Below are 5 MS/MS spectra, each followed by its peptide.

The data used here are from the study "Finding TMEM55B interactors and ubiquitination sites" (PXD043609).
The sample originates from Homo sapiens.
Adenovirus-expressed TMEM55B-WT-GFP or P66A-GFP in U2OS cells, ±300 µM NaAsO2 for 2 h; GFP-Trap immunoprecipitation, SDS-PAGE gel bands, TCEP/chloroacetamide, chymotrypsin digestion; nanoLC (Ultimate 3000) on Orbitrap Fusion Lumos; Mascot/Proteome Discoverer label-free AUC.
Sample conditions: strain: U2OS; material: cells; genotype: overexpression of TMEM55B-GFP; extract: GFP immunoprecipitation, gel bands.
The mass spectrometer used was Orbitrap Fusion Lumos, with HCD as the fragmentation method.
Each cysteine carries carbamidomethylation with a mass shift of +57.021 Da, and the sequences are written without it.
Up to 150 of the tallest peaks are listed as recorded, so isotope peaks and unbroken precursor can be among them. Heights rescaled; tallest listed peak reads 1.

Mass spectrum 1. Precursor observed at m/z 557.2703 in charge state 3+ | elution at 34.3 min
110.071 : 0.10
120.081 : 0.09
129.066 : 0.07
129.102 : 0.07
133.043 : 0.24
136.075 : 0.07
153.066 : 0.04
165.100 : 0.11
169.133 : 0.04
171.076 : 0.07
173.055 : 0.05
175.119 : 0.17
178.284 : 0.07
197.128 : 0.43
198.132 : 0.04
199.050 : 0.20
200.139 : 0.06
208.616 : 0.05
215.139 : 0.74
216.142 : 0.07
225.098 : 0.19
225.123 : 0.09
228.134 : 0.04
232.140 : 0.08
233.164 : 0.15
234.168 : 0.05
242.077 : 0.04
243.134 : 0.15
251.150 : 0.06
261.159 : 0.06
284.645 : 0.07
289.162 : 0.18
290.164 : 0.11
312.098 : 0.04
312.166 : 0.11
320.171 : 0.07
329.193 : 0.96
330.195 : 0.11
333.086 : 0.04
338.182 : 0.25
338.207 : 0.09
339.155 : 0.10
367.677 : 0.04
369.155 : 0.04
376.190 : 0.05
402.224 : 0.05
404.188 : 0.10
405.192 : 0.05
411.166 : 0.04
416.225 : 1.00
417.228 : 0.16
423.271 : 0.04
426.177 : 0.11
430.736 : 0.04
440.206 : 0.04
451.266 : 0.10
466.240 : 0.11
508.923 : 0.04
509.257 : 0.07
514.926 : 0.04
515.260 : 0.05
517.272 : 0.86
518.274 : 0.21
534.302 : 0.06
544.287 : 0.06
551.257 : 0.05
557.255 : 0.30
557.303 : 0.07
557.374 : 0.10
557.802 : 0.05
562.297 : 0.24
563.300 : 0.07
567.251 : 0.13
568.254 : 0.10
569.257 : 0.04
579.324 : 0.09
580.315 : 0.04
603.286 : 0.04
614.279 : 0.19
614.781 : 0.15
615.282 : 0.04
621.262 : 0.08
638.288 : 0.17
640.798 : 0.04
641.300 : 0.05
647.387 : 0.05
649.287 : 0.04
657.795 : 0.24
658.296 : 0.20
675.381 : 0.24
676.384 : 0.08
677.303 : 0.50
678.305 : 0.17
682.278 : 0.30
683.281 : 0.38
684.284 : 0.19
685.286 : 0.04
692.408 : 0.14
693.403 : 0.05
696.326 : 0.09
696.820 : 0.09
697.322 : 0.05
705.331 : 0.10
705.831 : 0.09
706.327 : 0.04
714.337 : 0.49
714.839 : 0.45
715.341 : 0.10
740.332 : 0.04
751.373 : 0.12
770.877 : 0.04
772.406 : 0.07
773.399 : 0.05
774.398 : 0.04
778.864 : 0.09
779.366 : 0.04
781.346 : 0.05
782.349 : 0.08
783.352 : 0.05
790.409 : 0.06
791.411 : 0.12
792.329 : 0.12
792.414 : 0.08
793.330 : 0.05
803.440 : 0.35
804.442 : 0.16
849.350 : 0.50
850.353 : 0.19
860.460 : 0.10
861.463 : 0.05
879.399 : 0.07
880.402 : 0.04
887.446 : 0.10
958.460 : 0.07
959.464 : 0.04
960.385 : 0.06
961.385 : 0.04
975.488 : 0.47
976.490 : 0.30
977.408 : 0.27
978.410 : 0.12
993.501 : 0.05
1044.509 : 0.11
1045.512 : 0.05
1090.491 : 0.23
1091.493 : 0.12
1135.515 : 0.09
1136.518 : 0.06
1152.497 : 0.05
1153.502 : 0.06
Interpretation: EILSHLQGDCTSPGR
Certainty: almost certain
Competing matches: none
Monoisotopic mass: 1668.7890 Da
Protein: Sialidase-3 (NEU3, Q9UQ49)
Peak labels: 110.07 -> Imm-H, 133.04 -> Imm-C(cam), 165.10 -> y3(2+), 173.06 -> internal GD, 175.12 -> y1, 208.62 -> y4(2+), 215.14 -> a2, 216.14 -> a2 isotope, 225.10 -> internal SH, 225.12 -> b2-H2O, 232.14 -> y2, 243.13 -> b2, 251.15 -> internal HL, 312.17 -> y3-NH3, 320.17 -> internal LSH-H2O, 329.19 -> y3, 330.20 -> y3 isotope, 333.09 -> internal GDC, 338.18 -> internal LSH, 338.21 -> b3-H2O, 339.16 -> y6(2+), 402.22 -> b7-H2O(2+), 416.23 -> y4, 417.23 -> y4 isotope, 430.74 -> b8-H2O(2+), 451.27 -> internal ILSH, 466.24 -> internal SHLQ, 517.27 -> y5, 518.27 -> y5 isotope, 562.30 -> b5-H2O, 563.30 -> b5-H2O isotope, 614.28 -> y11(2+), 614.78 -> y11(2+) isotope, 615.28 -> y11(2+) 2nd isotope, 649.29 -> y12-NH3(2+), 657.80 -> y12(2+), 658.30 -> y12(2+) isotope, 675.38 -> b6-H2O, 676.38 -> b6-H2O isotope, 677.30 -> y6, 678.31 -> y6 isotope, 705.33 -> y13-H2O(2+), 705.83 -> y13-H2O(2+) isotope, 706.33 -> y13-H2O(2+) 2nd isotope, 714.34 -> y13(2+), 714.84 -> y13(2+) isotope, 715.34 -> y13(2+) 2nd isotope, 770.88 -> y14(2+), 792.33 -> y7, 793.33 -> y7 isotope, 803.44 -> b7-H2O, 804.44 -> b7-H2O isotope, 849.35 -> y8, 850.35 -> y8 isotope, 860.46 -> b8-H2O, 861.46 -> b8-H2O isotope, 960.39 -> y9-NH3, 961.39 -> y9-NH3 isotope, 975.49 -> b9-H2O, 976.49 -> b9-H2O isotope, 977.41 -> y9, 978.41 -> y9 isotope, 993.50 -> b9, 1090.49 -> y10, 1091.49 -> y10 isotope, 1135.52 -> b10-H2O, 1136.52 -> b10-H2O isotope

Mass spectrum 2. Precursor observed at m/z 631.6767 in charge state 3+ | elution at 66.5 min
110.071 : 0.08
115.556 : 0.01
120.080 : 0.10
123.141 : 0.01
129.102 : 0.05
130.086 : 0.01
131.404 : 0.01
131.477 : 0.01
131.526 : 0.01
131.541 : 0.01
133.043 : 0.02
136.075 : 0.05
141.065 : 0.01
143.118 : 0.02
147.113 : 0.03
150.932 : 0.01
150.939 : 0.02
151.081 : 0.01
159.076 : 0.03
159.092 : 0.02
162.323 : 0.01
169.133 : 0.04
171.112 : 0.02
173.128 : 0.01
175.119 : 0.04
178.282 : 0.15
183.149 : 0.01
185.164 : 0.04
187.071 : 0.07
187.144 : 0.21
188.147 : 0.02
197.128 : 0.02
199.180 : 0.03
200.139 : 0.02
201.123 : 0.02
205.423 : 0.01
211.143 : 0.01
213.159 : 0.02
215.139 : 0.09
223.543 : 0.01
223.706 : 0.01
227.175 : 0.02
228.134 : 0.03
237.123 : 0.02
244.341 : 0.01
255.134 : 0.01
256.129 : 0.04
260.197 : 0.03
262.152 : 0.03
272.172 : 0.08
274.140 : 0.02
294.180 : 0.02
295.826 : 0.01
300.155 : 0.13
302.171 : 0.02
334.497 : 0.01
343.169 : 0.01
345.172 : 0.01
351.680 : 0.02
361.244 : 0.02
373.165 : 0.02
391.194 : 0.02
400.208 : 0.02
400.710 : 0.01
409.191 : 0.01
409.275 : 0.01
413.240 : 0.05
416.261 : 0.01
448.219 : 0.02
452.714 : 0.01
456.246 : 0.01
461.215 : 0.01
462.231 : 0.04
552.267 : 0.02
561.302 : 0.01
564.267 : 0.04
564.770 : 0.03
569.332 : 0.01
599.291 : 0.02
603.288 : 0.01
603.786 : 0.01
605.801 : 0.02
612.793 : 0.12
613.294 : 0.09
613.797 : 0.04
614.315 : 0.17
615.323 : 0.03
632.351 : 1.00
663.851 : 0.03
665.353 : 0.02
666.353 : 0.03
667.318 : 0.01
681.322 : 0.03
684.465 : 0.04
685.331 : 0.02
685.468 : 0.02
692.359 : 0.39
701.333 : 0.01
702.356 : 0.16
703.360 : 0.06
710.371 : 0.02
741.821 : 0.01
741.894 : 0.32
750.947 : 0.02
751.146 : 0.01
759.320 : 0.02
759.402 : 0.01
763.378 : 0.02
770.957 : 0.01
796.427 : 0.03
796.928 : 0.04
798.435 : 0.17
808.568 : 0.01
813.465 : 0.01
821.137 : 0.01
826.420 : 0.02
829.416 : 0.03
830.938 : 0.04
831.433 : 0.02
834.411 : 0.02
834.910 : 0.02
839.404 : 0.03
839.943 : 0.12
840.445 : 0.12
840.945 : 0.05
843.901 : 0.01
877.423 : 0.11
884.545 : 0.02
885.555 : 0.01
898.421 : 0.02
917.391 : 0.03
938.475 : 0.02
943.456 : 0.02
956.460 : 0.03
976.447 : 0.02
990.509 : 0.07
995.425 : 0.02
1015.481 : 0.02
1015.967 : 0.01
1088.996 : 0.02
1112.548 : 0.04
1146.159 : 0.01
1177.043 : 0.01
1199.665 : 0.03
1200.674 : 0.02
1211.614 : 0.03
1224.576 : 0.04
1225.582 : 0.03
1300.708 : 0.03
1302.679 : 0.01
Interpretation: TLSPGHTWEEAPLLTLK
Certainty: almost certain
Competing matches: none
Monoisotopic mass: 1892.0044 Da
Protein: Interleukin-2 receptor subunit beta (IL2RB, P14784)
Peak labels: 110.07 -> Imm-H, 129.10 -> y1-H2O, 130.09 -> y1-NH3, 147.11 -> y1, 159.09 -> Imm-W, 187.14 -> a2, 188.15 -> a2 isotope, 197.13 -> b2-H2O, 215.14 -> b2, 260.20 -> y2, 302.17 -> b3, 361.24 -> y3, 456.25 -> b5, 684.47 -> y6, 685.47 -> y6 isotope, 796.43 -> y14(2+), 796.93 -> y14(2+) isotope, 830.94 -> y15-H2O(2+), 831.43 -> y15-H2O(2+) isotope, 839.94 -> y15(2+), 840.45 -> y15(2+) isotope, 840.95 -> y15(2+) 2nd isotope, 884.55 -> y8, 885.56 -> y8 isotope, 1199.67 -> y10, 1200.67 -> y10 isotope, 1300.71 -> y11

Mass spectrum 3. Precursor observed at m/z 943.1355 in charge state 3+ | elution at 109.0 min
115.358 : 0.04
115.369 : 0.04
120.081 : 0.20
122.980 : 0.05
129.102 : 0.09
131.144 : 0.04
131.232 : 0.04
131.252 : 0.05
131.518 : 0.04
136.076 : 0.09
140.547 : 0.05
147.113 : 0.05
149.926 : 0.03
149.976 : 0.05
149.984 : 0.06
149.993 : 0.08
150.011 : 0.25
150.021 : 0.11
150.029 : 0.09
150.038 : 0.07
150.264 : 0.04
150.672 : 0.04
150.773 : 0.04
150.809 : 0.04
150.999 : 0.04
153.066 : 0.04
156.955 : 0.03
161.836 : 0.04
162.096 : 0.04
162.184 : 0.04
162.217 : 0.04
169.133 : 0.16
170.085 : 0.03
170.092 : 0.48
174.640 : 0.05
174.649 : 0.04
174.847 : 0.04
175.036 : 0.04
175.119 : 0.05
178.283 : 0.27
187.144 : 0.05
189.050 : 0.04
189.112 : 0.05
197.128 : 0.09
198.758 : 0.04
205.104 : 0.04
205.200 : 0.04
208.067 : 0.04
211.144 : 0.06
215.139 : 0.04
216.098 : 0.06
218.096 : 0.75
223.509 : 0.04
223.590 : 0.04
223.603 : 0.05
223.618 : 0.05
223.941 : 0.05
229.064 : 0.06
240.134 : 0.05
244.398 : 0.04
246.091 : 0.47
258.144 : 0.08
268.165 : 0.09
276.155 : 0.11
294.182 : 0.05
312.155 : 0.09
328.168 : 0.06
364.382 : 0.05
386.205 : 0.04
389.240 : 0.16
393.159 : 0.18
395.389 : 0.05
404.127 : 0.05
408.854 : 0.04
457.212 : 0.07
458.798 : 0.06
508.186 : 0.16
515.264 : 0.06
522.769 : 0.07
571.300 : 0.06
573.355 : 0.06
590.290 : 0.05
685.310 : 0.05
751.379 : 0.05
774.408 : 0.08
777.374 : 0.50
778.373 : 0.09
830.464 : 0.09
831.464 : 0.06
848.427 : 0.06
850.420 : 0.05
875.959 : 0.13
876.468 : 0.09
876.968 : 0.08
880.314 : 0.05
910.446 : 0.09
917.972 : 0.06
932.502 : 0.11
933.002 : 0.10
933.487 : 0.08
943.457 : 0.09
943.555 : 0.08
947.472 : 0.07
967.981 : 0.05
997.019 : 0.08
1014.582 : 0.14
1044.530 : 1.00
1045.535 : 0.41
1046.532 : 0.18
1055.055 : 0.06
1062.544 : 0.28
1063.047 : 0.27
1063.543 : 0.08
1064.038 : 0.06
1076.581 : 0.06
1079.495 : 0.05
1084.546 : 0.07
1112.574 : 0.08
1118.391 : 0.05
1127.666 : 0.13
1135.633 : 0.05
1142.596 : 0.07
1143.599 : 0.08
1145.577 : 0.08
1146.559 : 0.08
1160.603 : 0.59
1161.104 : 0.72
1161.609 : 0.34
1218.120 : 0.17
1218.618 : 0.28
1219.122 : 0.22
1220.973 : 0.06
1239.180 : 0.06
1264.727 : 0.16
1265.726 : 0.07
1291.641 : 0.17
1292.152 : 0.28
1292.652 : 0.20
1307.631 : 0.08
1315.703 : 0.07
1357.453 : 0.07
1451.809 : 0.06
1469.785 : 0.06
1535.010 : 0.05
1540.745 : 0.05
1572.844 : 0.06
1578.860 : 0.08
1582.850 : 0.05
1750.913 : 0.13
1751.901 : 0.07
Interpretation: NMFDPVMEIGDQWHLAIQEAILEK
Certainty: almost certain
Competing matches: none
Monoisotopic mass: 2826.3721 Da
Protein: Inner nuclear membrane protein Man1 (LEMD3, Q9Y2U8)
Peak labels: 120.08 -> Imm-F, 129.10 -> y1-H2O, 147.11 -> y1, 218.10 -> a2, 229.06 -> b2-NH3, 246.09 -> b2, 258.14 -> y2-H2O, 276.16 -> y2, 312.16 -> internal DPV, 328.17 -> internal PVM, 389.24 -> y3, 393.16 -> b3, 457.21 -> internal PVME, 508.19 -> b4, 573.36 -> y5, 830.46 -> y7, 831.46 -> y7 isotope, 875.96 -> y15(2+), 876.47 -> y15(2+) isotope, 876.97 -> y15(2+) 2nd isotope, 932.50 -> y16(2+), 933.00 -> y16(2+) isotope, 997.02 -> y17(2+), 1014.58 -> y9, 1062.54 -> y18(2+), 1063.05 -> y18(2+) isotope, 1063.54 -> y18(2+) 2nd isotope, 1064.04 -> y18(2+) 3rd isotope, 1127.67 -> y10, 1160.60 -> y20(2+), 1161.10 -> y20(2+) isotope, 1161.61 -> y20(2+) 2nd isotope, 1218.12 -> y21(2+), 1218.62 -> y21(2+) isotope, 1219.12 -> y21(2+) 2nd isotope, 1264.73 -> y11, 1265.73 -> y11 isotope, 1291.64 -> y22(2+), 1292.15 -> y22(2+) isotope, 1292.65 -> y22(2+) 2nd isotope, 1578.86 -> y13, 1750.91 -> y15

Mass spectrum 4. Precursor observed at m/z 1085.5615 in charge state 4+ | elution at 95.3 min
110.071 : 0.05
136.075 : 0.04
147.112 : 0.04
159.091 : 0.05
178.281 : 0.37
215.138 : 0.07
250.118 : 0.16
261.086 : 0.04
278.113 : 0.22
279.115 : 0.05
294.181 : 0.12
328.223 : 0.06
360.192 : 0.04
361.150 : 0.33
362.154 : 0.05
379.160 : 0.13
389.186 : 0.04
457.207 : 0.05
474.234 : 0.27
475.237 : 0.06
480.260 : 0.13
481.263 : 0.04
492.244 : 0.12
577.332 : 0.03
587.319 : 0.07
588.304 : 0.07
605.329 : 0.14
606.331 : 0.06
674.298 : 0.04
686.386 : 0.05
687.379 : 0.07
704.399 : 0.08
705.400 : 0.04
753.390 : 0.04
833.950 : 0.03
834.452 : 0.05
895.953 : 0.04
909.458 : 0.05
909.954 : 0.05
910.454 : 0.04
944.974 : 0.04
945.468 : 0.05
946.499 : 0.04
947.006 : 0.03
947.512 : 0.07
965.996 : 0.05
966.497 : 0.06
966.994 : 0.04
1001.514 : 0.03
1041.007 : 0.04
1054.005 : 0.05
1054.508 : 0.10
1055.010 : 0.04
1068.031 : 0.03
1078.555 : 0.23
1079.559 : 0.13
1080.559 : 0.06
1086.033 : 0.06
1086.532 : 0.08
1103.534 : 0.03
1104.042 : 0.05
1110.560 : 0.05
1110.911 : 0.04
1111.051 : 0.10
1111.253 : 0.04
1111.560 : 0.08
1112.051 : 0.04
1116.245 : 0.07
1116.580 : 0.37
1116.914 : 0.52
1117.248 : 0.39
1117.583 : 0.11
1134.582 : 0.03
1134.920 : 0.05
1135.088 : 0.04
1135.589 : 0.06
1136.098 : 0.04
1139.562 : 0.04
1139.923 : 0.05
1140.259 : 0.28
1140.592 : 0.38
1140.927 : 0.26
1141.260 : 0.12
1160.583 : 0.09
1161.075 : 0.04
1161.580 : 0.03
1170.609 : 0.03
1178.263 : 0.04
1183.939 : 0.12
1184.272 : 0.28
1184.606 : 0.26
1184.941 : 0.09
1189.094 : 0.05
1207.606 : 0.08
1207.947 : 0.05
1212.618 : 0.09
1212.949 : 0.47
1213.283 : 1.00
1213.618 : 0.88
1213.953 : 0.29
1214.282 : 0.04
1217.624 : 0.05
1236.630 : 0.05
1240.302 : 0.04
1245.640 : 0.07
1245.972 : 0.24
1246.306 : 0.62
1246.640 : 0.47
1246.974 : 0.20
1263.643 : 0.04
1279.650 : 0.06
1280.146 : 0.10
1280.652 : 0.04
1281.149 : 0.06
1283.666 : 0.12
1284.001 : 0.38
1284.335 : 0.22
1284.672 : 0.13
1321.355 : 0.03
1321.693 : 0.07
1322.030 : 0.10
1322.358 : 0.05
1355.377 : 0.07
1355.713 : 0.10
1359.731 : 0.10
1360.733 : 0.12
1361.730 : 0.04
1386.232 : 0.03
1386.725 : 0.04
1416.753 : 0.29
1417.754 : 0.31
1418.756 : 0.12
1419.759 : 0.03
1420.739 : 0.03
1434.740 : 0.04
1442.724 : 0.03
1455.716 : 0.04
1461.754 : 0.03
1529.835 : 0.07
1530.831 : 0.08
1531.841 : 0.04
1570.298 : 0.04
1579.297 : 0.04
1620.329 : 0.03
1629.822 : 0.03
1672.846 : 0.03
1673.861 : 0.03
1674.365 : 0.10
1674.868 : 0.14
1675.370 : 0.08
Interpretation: NYTLLVSMAPLTNEIRPVSSCTPQHIGPAIPEVSSVWFK
Certainty: highly likely
Competing matches: none
Monoisotopic mass: 4338.2181 Da
Peak labels: 110.07 -> Imm-H, 136.08 -> Imm-Y, 147.11 -> y1, 159.09 -> Imm-W, 250.12 -> a2, 261.09 -> b2-NH3, 278.11 -> b2, 279.12 -> b2 isotope, 294.18 -> y2, 328.22 -> internal TLL, 361.15 -> b3-H2O, 362.15 -> b3-H2O isotope, 379.16 -> b3, 389.19 -> internal VSMA, 474.23 -> b4-H2O, 475.24 -> b4-H2O isotope, 480.26 -> y3, 481.26 -> y3 isotope, 492.24 -> b4, 577.33 -> a5, 587.32 -> b5-H2O, 588.30 -> b5-NH3, 605.33 -> b5, 606.33 -> b5 isotope, 686.39 -> b6-H2O, 704.40 -> b6, 705.40 -> b6 isotope, 753.39 -> y6, 833.95 -> y15(2+), 834.45 -> y7-H2O, 946.50 -> y17(2+), 947.01 -> y17(2+) isotope, 947.51 -> y17(2+) 2nd isotope, 1068.03 -> y19-H2O(2+), 1078.56 -> y9, 1079.56 -> y9 isotope, 1080.56 -> y9 2nd isotope, 1116.25 -> y30(3+), 1139.92 -> y31(3+), 1212.62 -> y33(3+), 1245.64 -> y34(3+), 1245.97 -> y34(3+) isotope, 1246.31 -> y34(3+) 2nd isotope, 1246.64 -> y34(3+) 3rd isotope, 1359.73 -> y12, 1360.73 -> y12 isotope, 1361.73 -> y12 2nd isotope, 1416.75 -> y13, 1417.75 -> y13 isotope, 1418.76 -> y13 2nd isotope, 1419.76 -> y13 3rd isotope, 1529.84 -> y14, 1530.83 -> y14 isotope, 1531.84 -> y14 2nd isotope

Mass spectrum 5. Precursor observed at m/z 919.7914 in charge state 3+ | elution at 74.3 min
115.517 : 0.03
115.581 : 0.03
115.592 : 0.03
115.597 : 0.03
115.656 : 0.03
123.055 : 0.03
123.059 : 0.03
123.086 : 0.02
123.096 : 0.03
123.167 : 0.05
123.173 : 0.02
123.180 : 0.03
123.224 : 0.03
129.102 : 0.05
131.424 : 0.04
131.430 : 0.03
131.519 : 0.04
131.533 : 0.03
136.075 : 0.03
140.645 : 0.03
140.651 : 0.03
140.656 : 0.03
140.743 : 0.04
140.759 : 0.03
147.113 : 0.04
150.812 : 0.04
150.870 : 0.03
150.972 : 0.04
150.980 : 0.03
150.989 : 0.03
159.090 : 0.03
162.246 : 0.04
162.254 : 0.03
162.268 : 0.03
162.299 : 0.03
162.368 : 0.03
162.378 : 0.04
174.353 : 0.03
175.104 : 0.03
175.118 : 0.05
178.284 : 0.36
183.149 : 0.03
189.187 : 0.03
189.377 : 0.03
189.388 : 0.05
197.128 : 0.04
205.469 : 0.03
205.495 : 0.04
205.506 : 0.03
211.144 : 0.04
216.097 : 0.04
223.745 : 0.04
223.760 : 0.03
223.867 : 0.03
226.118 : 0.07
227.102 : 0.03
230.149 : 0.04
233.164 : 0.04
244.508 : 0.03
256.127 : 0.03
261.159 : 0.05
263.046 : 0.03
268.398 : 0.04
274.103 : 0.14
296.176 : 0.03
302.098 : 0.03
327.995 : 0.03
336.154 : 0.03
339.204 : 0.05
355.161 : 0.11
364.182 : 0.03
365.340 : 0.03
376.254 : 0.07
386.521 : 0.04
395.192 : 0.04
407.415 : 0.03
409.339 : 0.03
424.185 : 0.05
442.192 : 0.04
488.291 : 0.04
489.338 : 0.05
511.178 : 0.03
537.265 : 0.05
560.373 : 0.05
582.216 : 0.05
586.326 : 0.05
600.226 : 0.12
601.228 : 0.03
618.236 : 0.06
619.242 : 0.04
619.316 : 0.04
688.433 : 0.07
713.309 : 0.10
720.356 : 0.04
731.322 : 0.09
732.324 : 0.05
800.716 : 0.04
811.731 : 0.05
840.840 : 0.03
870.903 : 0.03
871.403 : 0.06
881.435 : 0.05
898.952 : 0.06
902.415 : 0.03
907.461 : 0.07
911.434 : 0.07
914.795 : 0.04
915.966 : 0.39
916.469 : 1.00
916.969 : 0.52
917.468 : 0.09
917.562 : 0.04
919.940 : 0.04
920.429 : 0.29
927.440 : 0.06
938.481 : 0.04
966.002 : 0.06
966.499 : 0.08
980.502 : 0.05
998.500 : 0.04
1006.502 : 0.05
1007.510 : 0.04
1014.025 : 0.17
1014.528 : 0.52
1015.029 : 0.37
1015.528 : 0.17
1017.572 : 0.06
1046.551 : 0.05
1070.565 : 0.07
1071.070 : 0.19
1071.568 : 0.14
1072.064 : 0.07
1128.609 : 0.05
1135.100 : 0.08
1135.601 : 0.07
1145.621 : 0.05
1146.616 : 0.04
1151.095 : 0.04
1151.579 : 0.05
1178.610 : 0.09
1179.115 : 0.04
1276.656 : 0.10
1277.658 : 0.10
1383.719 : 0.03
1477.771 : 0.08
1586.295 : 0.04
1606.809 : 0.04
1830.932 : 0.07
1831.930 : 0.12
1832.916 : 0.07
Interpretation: TGDESGALPVPQESIMENVDQAITKK
Certainty: highly likely
Competing matches: none
Monoisotopic mass: 2756.3538 Da
Protein: AP-4 complex subunit epsilon-1 (AP4E1, Q9UPM8)
Peak labels: 129.10 -> y1-H2O, 147.11 -> y1, 216.10 -> internal SGA, 274.10 -> b3, 302.10 -> internal GDE, 339.20 -> internal GALP, 355.16 -> internal PQE, 376.25 -> y3, 442.19 -> internal PQES, 489.34 -> y4, 560.37 -> y5, 600.23 -> b7-H2O, 601.23 -> b7-H2O isotope, 618.24 -> b7, 619.24 -> b7 isotope, 688.43 -> y6, 713.31 -> b8-H2O, 731.32 -> b8, 732.32 -> b8 isotope, 915.97 -> y16(2+), 927.44 -> b10, 1014.03 -> y18(2+), 1070.57 -> y19(2+), 1145.62 -> y10, 1146.62 -> y10 isotope, 1276.66 -> y11, 1277.66 -> y11 isotope, 1830.93 -> y16, 1831.93 -> y16 isotope